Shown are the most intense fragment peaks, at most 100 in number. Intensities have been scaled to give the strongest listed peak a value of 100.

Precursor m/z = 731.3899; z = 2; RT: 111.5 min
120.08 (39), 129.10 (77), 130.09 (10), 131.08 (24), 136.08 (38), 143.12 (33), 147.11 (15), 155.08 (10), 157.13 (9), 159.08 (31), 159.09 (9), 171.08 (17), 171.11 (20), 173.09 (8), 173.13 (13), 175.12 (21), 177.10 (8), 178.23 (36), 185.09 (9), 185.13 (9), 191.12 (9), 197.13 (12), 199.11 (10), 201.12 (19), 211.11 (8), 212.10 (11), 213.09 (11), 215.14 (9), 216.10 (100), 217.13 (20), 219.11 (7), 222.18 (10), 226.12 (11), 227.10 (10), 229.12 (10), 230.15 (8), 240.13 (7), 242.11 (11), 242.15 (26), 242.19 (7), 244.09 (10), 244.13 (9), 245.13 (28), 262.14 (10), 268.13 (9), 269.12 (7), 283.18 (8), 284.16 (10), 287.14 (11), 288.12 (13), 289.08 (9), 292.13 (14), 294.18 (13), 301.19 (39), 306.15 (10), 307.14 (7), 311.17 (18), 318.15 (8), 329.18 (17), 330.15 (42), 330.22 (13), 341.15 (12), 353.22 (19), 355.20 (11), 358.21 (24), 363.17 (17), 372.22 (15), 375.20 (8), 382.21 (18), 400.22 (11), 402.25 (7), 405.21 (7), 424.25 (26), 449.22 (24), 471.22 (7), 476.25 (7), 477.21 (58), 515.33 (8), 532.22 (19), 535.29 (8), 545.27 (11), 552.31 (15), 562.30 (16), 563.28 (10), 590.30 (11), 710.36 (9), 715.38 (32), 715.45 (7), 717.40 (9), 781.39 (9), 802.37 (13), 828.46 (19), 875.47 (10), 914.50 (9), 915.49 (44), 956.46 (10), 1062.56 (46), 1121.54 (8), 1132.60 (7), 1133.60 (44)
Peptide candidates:
* SAGLAFSLYQAMAK(+4), confident, 99%
Chemical formula: C66H100[2H]4N16O19S
Calculated mass: 1460.7635 Da
Source protein: Serpin H1 (SERPINH1, P50454)
Interpreted peaks:
  222.18 y2 +AK(+4)
  353.22 y3 +M
  424.25 y4 +A
  552.31 y5 +Q
  715.38 y6 +Y
  828.46 y7 +L
  915.49 y8 +S
  1062.56 y9 +F
  1133.60 y10 +A
  159.08 b2 +SA
  216.10 b3 +G
  329.18 b4 +L
  400.22 b5 +A
  535.29 y5-NH3
  311.17 b4-H2O
  382.21 b5-H2O
  131.08 a2
  301.19 a4
  372.22 a5
  242.15 internal AGL
  306.15 internal AFS
  363.17 internal YQA
  405.21 internal LYQ
  476.25 internal LYQA
  120.08 Imm-F
  136.08 Imm-Y

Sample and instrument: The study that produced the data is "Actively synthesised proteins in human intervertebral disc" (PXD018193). Biological source: Homo sapiens. Experimental condition: material: nucleus pulposus; clinical group: adolescent idiopathic scoliosis (young, non-degenerated); treatment: ex vivo explant culture with heavy arginine and lysine in hypoxia (1% oxygen); time: 7 days; medium: arginine- and lysine-free alpha-MEM with 10% dialysed FBS, Arg6 and Lys4. For digestion, trypsin was used. Which instrument and fragmentation? Orbitrap Fusion Lumos and HCD.